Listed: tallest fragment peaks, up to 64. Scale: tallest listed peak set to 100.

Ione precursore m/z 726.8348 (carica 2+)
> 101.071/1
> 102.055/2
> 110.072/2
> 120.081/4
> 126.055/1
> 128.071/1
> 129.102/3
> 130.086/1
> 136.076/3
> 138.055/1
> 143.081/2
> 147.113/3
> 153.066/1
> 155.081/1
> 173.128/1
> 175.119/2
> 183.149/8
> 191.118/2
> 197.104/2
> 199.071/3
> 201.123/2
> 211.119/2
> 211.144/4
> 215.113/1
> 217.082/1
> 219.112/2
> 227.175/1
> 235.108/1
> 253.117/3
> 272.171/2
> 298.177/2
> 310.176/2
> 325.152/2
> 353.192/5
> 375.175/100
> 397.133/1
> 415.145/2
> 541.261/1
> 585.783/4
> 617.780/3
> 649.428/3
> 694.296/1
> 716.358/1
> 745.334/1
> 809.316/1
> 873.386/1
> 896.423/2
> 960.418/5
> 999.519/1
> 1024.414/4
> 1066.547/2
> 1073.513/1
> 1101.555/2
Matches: {"FAPLSQDQM[Oxidation]M[Oxidation]PR": 0.90}
Mods: oxidation on M9 and oxidation on M10; Elemental formula: C61H97N17O20S2; Mass error: +0.9 ppm; Intensity explained: 15%; Bond coverage: 5 of 11; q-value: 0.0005; Protein: Activator 1 subunit 5 (RfC3, Q9VKW3); Species: Drosophila melanogaster
Peaks accounted for: {"101.071": "immonium Q", "120.081": "immonium F", "175.119": "y1", "191.118": "a2", "219.112": "b2", "272.171": "y2", "585.783": "y10-CH4SO(2+)", "617.780": "y10(2+)", "694.296": "y5", "873.386": "y7-CH4SO", "960.418": "y8-CH4SO", "1024.414": "y8"}

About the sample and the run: Sample origin: Drosophila melanogaster. Proteins were subjected to digestion with trypsin. Mass spectrometer Q Exactive, fragmentation HCD.